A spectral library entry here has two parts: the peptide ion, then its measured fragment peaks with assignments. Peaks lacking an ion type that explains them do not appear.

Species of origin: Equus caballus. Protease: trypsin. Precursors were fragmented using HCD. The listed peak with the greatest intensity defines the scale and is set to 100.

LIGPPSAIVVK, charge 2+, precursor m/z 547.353
147.113 17 y1
155.081 19 int. GP
199.180 100 a2
227.175 16 b2
246.181 7 y2
256.128 7 int. PSA
345.250 11 y3
353.181 9 int. PPSA
369.210 16 int. PSAI
405.757 20 y8++
458.333 8 y4
466.266 12 int. PPSAI
468.282 14 int. PSAIV
565.336 12 b6
567.352 8 int. PSAIVV
616.399 7 y6
713.455 56 y7
810.511 12 y8
867.530 57 y9
Confidence: near certain, 99%

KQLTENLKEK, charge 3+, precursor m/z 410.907
147.113 44 y1
240.134 100 b2-NH3
257.160 20 b2
258.145 57 y2-H2O
276.156 13 y2
345.141 13 int. TEN
353.217 16 b3-NH3
386.241 14 y3-H2O
404.250 73 y3
453.284 17 b4-H2O
517.333 18 y4
543.303 33 y9-NH3++
631.378 36 y5
760.418 17 y6
861.473 38 y7
Confidence: near certain, 99%

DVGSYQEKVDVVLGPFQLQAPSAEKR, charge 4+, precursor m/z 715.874
155.081 11 int. GP
169.097 6 int. AP
175.119 23 y1
187.108 100 a2
215.103 24 b2
217.133 13 int. PF-CO
245.128 7 int. PF
272.124 6 b3
303.213 14 y2
344.194 6 y6++
373.187 17 int. PFQ
430.208 9 int. GPFQ
686.371 12 y12++
687.378 61 y6
758.416 38 y7
771.426 8 y14++
869.450 11 y8-NH3
886.474 37 y8
907.416 11 b8
999.558 28 y9
1006.485 12 b9
1121.511 14 b10
1127.616 10 y10
1220.579 8 b11
1428.761 5 y13
Confidence: near certain, 99%

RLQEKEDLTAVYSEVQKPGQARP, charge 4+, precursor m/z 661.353
173.092 7 int. TA
217.082 7 int. SE
272.175 6 y2
316.149 6 int. SEV
383.714 6 b6-H2O++
392.718 7 b6++
398.251 8 b3
450.233 11 b7++
510.276 7 int. PGQAR
527.294 17 b4
528.290 16 y5
608.315 7 y6-NH3
625.341 100 y6
655.386 13 b5
680.357 11 y12++
729.889 7 y13++
753.436 16 y7
784.429 7 b6
864.469 6 y8-NH3
881.496 16 y8
899.457 13 b7
980.565 9 y9
1196.642 9 y11
1359.694 7 y12
Confidence: near certain, 99%